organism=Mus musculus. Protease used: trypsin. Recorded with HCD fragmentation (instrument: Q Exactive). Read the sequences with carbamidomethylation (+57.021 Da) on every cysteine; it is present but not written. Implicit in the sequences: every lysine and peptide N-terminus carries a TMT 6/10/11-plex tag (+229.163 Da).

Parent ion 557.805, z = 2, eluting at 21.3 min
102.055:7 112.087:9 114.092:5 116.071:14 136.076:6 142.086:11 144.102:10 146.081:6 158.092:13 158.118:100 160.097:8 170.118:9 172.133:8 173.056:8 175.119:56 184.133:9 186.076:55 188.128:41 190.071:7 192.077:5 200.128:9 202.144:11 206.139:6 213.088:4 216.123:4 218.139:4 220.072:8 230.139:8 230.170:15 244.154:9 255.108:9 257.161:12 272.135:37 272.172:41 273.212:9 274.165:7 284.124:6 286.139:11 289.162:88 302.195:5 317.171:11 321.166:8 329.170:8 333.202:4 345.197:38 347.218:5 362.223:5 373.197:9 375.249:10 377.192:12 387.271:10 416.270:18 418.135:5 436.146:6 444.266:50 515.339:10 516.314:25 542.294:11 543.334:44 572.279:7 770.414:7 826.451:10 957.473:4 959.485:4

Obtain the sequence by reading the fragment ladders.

The precursor sits at m/z 557.805 with charge 2+, so the neutral mass is 1113.595 Da.

y-ion series, C-terminus onward, starting at 19.018 (water plus a proton):
y1 175.119: +156.101 = R
y2 289.162: +114.043 = N
y 572.279: +283.117 = a mass that would fit P + W
y 770.414: +198.135 = perhaps V + V
Step from the last y ion to MH+: 344.19 = D with the terminal +229.16

b ladder from the N-terminus, baseline proton = 1.007:
b1 345.197: +344.190 = D with the terminal +229.16
b2 444.266: +99.069 = V
b3 543.334: +99.068 = V
b 826.451: +283.117 = a mass that would fit P + W
Remaining mass between the last b ion and MH+ - H2O: 270.14 = a mass that would fit N + R

Partial sequence: DVV<gap 283.117>NR.

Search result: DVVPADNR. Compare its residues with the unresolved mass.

283.117 Da is PAD, whose residues add up to 283.117.
The peptide's calculated mass is 1113.598 Da.

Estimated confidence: very strong, 98%
Assignments:
y2 289.16
y1 175.12
b2 444.27
b3 543.33
b1 345.20
y2-NH3 272.14
a2 416.27
whole tag 230.17
y1-NH3 158.09
b6 826.45
a3 515.34
immonium R-NH3 112.09
y7 770.41
y5 572.28
internal-PAD 284.12